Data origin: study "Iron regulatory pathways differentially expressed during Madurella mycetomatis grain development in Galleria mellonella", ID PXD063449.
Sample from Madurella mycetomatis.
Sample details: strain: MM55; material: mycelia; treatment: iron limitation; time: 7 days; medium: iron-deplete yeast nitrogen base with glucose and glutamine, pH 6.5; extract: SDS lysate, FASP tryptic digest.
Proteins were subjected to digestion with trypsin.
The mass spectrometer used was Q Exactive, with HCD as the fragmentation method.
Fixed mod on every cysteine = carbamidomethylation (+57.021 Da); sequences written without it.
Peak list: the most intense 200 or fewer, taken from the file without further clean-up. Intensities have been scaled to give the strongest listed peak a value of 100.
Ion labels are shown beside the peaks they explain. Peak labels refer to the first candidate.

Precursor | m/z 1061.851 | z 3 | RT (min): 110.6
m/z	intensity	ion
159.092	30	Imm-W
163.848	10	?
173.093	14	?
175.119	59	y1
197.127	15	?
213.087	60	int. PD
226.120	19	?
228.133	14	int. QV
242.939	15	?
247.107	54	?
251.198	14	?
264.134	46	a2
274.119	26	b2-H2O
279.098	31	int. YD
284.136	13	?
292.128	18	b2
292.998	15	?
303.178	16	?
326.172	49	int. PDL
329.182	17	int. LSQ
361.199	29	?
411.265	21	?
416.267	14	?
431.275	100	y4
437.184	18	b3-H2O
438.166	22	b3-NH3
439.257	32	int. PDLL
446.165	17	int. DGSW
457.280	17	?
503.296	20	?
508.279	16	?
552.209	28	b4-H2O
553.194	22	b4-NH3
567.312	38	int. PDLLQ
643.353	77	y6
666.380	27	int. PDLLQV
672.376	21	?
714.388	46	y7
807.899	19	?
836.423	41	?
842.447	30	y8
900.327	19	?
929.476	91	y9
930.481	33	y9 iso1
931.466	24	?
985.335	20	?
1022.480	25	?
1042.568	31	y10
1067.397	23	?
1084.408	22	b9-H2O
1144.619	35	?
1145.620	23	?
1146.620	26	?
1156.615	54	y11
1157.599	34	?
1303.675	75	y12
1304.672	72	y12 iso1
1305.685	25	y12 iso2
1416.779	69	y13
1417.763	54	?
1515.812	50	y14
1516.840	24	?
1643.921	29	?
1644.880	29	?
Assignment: QYYDSDGSWPDLLQVLFNLSQAPDAGKR
Match confidence: 90%
PTMs: none | Calculated mass: 3182.5309 Da | Explained intensity: 64% | Protein match: Importin subunit beta-3 (MMYC01_207965, A0A175VUR9) | Residues: 130-157 | Taxon: Madurella mycetomatis | Order not shown by the fragments: Q1-Y2, Y3-Q14, P23-D24, A25-K27